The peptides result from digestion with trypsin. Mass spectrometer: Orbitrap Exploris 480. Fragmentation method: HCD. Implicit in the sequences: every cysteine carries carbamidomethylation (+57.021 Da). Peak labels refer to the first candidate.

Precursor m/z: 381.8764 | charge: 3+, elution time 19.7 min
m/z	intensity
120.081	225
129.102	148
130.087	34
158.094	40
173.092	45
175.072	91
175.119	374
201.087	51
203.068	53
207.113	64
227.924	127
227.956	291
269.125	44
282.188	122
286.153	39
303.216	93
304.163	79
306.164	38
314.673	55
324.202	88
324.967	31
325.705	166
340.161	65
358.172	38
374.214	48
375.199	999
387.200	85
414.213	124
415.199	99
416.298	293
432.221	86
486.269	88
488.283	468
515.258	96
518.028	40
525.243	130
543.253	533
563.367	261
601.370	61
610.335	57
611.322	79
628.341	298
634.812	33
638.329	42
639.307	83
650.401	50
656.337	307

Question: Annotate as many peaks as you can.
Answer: 175.119 is y1 | 304.163 is y2 | 375.199 is y3 | 488.283 is y4 | 601.370 is y5 | 286.153 is b2 | 415.199 is b3 | 543.253 is b4 | 656.337 is b5 | 158.094 is y1-NH3 | 358.172 is y3-NH3 | 269.125 is b2-NH3 | 525.243 is b4-H2O | 638.329 is b5-H2O | 639.307 is b5-NH3 | 387.200 is a3 | 515.258 is a4 | 628.341 is a5 | 173.092 is internal AE-CO | 201.087 is internal AE | 414.213 is internal REQ

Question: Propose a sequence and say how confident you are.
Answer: EREQLIAER (prob. 99%)

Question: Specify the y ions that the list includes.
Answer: y1, y2, y3, y4 and y5.

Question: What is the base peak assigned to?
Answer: Identity of m/z 375.199: y3 - the last 3 residues (AER), charge 1+.

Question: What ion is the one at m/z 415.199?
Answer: The ion b3 accounts for m/z 415.199: the first 3 residues (ERE), charge 1+.